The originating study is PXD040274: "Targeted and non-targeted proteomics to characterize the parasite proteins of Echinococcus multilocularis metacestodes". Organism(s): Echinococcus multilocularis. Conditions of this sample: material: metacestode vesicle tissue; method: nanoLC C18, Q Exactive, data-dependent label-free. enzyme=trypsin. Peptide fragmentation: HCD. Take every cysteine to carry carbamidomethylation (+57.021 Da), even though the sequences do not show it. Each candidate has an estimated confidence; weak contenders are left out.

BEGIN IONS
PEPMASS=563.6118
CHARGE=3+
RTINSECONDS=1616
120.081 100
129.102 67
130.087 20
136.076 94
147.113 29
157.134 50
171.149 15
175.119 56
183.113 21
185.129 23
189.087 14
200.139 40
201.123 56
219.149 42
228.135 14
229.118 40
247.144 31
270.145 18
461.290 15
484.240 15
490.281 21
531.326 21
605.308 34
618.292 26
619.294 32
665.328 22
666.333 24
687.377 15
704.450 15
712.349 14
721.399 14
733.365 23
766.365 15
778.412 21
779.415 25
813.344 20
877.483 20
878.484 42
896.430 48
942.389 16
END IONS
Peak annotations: 147.113: y1, 484.240: y4, 712.349: y6, 129.102: y1-18, 130.087: y1-17, 136.076: Imm-Y
Candidate sequences: {"YKDTPMQLEVYSSK": "60%", "none of these": "40%"}
Neutral mass: 1687.814 Da